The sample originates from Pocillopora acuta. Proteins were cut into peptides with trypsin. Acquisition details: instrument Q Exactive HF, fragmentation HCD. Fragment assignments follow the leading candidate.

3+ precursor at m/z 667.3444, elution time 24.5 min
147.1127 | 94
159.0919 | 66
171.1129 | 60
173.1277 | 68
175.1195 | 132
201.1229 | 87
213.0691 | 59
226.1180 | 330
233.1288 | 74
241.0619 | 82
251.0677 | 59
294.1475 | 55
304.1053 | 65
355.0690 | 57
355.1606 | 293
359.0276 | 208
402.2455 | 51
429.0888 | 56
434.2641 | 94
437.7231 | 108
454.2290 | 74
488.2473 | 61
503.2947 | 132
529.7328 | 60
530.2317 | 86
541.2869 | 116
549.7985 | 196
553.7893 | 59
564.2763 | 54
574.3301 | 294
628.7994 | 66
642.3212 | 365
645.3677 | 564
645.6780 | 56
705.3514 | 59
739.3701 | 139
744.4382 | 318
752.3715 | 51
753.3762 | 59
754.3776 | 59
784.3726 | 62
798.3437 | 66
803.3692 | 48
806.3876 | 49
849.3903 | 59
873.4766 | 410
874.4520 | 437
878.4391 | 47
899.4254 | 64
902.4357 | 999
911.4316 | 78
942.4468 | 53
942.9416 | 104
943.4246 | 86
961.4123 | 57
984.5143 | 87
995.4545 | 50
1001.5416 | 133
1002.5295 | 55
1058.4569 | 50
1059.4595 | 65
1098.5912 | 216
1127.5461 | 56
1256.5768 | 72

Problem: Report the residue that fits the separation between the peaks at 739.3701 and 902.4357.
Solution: They sit 163.0656 apart, and that matches tyrosine (Y) (residue mass 163.0633).

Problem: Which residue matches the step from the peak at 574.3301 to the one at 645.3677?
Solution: The gap is 71.0376, which matches alanine (A), residue mass 71.0371.

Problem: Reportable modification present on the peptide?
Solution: The answer is no.

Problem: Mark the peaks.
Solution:
  171.1129 int(VA)
  173.1277 int(TV-CO)
  175.1195 y1+
  201.1229 int(TV)
  226.1180 int(PQ)
  355.1606 int(PQE)
  402.2455 y3+
  454.2290 int(PQEV)
  503.2947 y4+
  541.2869 y10-NH3++
  549.7985 y10++
  564.2763 b10++
  574.3301 y5+
  628.7994 b11++
  642.3212 b6+
  645.3677 y6+
  739.3701 b7+
  744.4382 y7+
  873.4766 y8+
  902.4357 b8+
  984.5143 y9-NH3+
  1001.5416 y9+
  1098.5912 y10+
  1127.5461 b10+

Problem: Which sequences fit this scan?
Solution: VVDRGDPYPQEVAATVQR
Conf.: very strong, 99%
Next best: nothing close

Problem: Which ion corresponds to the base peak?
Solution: It is b8+ at m/z 902.4357: the first 8 residues (VVDRGDPY), charge 1+.

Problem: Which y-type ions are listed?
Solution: y1, y3, y4, y5, y6, y7, y8, y9 and y10.